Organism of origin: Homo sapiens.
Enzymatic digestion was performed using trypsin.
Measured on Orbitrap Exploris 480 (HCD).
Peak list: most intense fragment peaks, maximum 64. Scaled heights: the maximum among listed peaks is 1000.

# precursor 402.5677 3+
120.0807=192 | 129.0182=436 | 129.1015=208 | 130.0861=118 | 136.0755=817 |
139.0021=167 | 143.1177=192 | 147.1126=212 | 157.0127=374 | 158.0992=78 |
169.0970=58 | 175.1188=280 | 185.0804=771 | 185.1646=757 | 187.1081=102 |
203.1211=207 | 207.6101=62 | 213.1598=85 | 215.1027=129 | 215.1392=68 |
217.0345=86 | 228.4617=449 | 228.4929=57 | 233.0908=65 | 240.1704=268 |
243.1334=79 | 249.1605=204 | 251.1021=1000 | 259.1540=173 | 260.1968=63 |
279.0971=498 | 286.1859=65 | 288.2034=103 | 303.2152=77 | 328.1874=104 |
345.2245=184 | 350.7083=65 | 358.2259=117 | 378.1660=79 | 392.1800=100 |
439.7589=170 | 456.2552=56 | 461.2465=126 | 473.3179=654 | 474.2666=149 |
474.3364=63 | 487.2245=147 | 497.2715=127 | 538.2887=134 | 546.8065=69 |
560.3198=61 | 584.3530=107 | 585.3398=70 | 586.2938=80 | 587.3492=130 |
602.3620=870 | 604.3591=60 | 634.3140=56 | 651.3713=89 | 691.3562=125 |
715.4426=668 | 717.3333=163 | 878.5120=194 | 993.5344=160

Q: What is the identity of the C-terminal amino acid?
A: Lysine (K)

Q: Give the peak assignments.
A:
129.10 → y1-H2O+
130.09 → y1-NH3+
136.08 → immonium Y
147.11 → y1+
185.16 → a2+
187.11 → internal VD-CO
213.16 → b2+
215.10 → internal VD
215.14 → internal LE-CO
243.13 → internal LE
251.10 → internal DY-CO
279.10 → internal DY
286.19 → y2-NH3+
303.22 → y2+
328.19 → b3+
358.23 → y6++
378.17 → internal VDY
392.18 → internal DYL
439.76 → y7++
456.26 → internal EGIR
473.32 → y4+
497.27 → y8++
538.29 → y9-NH3++
546.81 → y9++
584.35 → y5-H2O+
585.34 → y5-NH3+
602.36 → y5+
715.44 → y6+
878.51 → y7+
993.53 → y8+

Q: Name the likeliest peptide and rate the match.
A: LVDYLEGIRK
Conf.: firm

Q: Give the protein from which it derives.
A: Cytochrome c oxidase assembly factor 7 (COA7, Q96BR5), residues 40 to 49.

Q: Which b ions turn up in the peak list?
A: b2 and b3.

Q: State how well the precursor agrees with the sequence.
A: Calc. m/z 402.5678, error -0.3 ppm.

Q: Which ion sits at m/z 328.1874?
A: The identity of the m/z 328.1874 peak is b3+: the first 3 residues (LVD), charge 1+.